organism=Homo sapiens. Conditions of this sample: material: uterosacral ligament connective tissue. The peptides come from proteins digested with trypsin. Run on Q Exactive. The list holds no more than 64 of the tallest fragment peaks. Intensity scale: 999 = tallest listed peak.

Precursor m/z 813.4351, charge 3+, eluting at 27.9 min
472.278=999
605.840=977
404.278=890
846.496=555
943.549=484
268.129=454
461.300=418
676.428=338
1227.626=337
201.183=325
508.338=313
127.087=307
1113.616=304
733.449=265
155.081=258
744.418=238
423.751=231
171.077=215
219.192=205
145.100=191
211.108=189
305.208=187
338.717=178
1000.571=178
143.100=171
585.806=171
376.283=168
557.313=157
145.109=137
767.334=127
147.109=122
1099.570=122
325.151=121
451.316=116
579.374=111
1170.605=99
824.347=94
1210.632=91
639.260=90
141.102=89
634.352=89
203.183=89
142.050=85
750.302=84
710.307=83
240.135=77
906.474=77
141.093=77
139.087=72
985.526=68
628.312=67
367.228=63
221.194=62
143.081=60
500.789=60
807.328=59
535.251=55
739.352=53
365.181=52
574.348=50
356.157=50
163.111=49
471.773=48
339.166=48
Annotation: {"y_1 +K[+304.2054]": 451.316, "y_2 +G": 508.338, "y_3 +A": 579.374, "y_4 +P": 676.428, "y_4^2+": 338.717, "y_5 +G": 733.449, "y_5^2+": 367.228, "y_6 +P[+15.9949]": 846.496, "y_6^2+": 423.751, "y_7 +P": 943.549, "y_7^2+": 472.278, "y_8 +G": 1000.571, "y_8^2+": 500.789, "y_9 +P[+15.9949]": 1113.616, "y_9^2+": 557.313, "y_10^2+ +P": 605.840, "y_11^2+ +G": 634.352, "b_11-H2O": 1210.632, "internal GP-CO": 127.087, "internal P[+15.9949]G-CO": 143.081, "internal GP": 155.081, "internal P[+15.9949]G": 171.077, "internal PP[+15.9949]": 211.108, "internal GPP[+15.9949]": 268.129, "internal GPP[+15.9949]G": 325.151, "internal P[+15.9949]GPA": 339.166, "internal PP[+15.9949]GP": 365.181, "internal PP[+15.9949]GPP[+15.9949]G": 535.251}
Call: [+304.2054]-TGPP[+15.9949]GPSGISGPP[+15.9949]GPP[+15.9949]GPAGK[+304.2054] (0.65); or none of these (0.35)
Measured neutral mass: 2437.283 Da